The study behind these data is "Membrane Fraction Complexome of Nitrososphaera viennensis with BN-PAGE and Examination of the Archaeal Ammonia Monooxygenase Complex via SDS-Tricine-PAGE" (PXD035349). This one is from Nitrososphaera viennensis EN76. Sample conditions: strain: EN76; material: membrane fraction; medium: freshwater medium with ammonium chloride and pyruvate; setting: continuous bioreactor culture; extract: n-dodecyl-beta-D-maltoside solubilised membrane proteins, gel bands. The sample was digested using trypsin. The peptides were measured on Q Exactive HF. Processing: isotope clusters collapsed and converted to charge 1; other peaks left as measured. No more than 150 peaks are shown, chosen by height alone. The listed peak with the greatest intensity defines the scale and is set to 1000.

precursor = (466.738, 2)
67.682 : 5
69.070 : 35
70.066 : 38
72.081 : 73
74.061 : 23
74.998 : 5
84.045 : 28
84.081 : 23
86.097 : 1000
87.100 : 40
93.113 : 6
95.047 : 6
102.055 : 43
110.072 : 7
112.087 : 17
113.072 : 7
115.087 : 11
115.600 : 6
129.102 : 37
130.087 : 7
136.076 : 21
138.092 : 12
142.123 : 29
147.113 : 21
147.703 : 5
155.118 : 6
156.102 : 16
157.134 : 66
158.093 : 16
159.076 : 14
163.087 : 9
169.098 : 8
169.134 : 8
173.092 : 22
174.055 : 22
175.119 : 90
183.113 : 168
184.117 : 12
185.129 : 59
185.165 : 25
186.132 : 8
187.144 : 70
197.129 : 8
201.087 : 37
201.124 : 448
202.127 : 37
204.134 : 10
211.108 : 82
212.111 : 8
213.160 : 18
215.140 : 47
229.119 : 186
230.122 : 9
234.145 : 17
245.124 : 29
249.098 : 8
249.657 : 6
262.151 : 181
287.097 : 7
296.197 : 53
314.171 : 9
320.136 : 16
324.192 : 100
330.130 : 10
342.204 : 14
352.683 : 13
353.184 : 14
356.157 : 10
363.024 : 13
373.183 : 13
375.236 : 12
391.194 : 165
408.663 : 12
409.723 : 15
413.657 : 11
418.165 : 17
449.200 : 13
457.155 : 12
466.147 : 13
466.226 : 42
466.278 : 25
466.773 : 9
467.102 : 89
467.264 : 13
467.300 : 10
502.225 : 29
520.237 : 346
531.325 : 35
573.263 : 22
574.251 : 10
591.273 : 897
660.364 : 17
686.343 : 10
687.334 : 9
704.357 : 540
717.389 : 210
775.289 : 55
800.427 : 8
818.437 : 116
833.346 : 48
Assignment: EVIAEESR
Chance of being right: 0.99
Next best: none close
Mods: none; Molecular formula: C38H65N11O16; Source protein: Stomatin-like protein (NVIE_014050, A0A060HG84); Location: 183-190; Measured neutral mass: 931.461 Da
Assigned peaks: imm V 72.081; imm E-H2O 84.045; imm L/I 86.097; imm L/I iso1 87.100; a1 102.055; imm R-NH3 112.087; internal-IA-CO 157.134; y1-NH3 158.093; internal-AE-CO 173.092; y1 175.119; internal-IA 185.129; internal-VI-CO 185.165; internal-IA iso1 186.132; internal-AE 201.087; a2 201.124; a2 iso1 202.127; b2-H2O 211.108; b2-H2O iso1 212.111; internal-VI 213.160; b2 229.119; b2 iso1 230.122; y2-NH3 245.124; y2 262.151; internal-IAE 314.171; b3-H2O 324.192; internal-AEE 330.130; b3 342.204; y6^2 352.683; y3-H2O 373.183; y3 391.194; y4-H2O 502.225; y4 520.237; y5-H2O 573.263; y5-NH3 574.251; y5 591.273; y6-H2O 686.343; y6-NH3 687.334; y6 704.357